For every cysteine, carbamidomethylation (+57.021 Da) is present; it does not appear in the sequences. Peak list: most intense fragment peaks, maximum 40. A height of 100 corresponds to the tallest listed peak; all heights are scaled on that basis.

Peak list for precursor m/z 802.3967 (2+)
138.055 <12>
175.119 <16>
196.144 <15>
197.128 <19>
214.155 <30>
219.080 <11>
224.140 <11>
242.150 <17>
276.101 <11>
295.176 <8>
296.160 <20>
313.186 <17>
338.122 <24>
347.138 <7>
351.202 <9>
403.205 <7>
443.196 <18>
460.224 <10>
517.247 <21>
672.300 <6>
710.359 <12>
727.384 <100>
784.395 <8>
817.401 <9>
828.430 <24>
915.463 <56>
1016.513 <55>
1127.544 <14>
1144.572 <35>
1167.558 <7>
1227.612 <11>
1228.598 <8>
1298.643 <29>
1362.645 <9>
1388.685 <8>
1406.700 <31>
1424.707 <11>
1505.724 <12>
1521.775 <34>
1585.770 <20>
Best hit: QLAM[Oxidation]QTSTPINNNR (prob. 0.99)
PTMs: oxidation on M4
Monoisotopic mass: 1602.7784 Da
Precursor error: +0.3 ppm
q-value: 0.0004
Precursor neutral mass: 1602.779 Da
Residues the ladder does not order: Q1-L2, P9-I10
Labelled peaks: 727.384 = y6 | 915.463 = y8 | 1016.513 = y9 | 1144.572 = y10 | 214.155 = a2 | 1298.643 = y12-CH4SO | 828.430 = y7 | 517.247 = y4 | 296.160 = b3-NH3 | 443.196 = b4-NH3 | 313.186 = b3 | 242.150 = b2 | 175.119 = y1 | 1127.544 = y10-NH3 | 710.359 = y6-NH3 | 276.101 = internal-M[Oxidation]Q | 224.140 = b2-H2O | 1227.612 = y11-CH4SO | 219.080 = internal-AM[Oxidation] | 460.224 = b4 | 1362.645 = y12 | 295.176 = b3-H2O | 347.138 = internal-AM[Oxidation]Q | 403.205 = y3 | 672.300 = b6-NH3

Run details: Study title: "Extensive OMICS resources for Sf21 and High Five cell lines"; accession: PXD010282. The study's record names Spodoptera frugiperda and Trichoplusia ni. Sample conditions: strain: Sf21; material: cells; extract: tryptic peptides, high pH reversed-phase prefractionated; method: MaxQuant Andromeda peak list, HCD FTMS. Digested with trypsin. Fragments with a clear isotope pattern were recalculated as singly charged ions.